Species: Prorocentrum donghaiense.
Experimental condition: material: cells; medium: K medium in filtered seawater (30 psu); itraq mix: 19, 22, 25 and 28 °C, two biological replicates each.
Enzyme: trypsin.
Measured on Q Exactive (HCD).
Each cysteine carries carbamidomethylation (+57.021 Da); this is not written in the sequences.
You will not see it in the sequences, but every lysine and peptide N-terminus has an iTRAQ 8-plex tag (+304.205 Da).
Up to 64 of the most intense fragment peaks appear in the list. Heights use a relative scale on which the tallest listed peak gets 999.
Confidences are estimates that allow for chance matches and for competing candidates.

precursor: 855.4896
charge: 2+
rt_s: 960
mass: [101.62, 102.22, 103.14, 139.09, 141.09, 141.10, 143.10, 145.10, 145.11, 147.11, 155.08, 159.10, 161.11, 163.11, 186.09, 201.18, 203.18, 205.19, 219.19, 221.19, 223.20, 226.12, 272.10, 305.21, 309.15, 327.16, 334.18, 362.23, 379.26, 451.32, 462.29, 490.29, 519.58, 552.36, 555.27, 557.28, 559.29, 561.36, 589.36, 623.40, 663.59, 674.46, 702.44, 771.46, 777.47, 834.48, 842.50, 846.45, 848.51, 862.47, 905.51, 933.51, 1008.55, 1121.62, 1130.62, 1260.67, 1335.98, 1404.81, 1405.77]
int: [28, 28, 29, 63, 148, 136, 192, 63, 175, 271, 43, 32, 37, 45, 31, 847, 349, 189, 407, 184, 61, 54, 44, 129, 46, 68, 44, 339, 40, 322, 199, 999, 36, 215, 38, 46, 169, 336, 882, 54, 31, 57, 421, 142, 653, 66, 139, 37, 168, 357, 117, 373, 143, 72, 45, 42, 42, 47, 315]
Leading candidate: GQVICAPGATK (confident)
Formula: C60[13C]14H128N20[15N]2O21S; Calculated mass: 1708.9755 Da; Error: -6.4 ppm; Matched intensity: 56%; Cleavages seen: 9 of 10; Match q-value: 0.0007; Order not shown by the fragments: P7-G8
Fragment matches: int. PG 155.08, int. APG 226.12, tag ion 305.21, int. PGAT 327.16, b1 362.23, y1 451.32, a2 462.29, b2 490.29, y2 552.36, a3 561.36, b3 589.36, y3 623.40, b4 702.44, y5 777.47, a5 834.48, y6 848.51, b5 862.47, a6 905.51, b6 933.51, y7 1008.55, y8 1121.62